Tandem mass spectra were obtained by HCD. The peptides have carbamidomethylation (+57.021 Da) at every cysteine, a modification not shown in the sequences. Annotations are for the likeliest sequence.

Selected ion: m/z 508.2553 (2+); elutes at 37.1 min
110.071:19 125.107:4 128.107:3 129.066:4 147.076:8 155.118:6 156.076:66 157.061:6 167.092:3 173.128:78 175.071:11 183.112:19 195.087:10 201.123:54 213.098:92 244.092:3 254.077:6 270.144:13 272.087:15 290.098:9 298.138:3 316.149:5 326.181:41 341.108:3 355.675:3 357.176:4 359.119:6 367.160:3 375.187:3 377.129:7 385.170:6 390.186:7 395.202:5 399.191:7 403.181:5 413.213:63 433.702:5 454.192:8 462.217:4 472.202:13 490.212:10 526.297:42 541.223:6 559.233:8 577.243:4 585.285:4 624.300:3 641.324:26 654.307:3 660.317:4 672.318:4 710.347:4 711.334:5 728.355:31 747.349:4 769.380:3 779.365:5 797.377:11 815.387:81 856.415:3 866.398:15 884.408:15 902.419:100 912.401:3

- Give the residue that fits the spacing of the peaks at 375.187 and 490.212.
  A gap of 115.025 fits aspartate (D), residue mass 115.027.

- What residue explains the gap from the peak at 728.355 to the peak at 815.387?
  Here the gap is 87.032, a match for serine (S) with its residue mass of 87.032.

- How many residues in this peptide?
  10 amino acid residues.

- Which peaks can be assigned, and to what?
  y1 156.076; y2 213.098; y3 326.181; y4 413.213; y5 526.297; y6 641.324; y7 728.355; y8 815.387; y9 902.419; b2 201.123; b4 375.187; b5 490.212; y2-H2O 195.087; y4-H2O 395.202; y7-H2O 710.347; y7-H2O^2 355.675; y8-H2O 797.377; y8-H2O^2 399.191; y9-H2O 884.408; b2-H2O 183.112; b3-H2O 270.144; b4-H2O 357.176; b5-H2O 472.202; b6-H2O 585.285; b7-H2O 672.318; a2 173.128; a5 462.217; int(SS-CO) 147.076; int(SS-H2O) 157.061; int(SS) 175.071; int(SSD-H2O) 272.087; int(SSD) 290.098; int(SDL-H2O) 298.138; int(SDL) 316.149; int(SSSD) 377.129; int(SSDL) 403.181; immonium H 110.071

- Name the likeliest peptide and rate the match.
  * ISSSDLSLGH: 99%

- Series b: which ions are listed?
  b2, b4 and b5.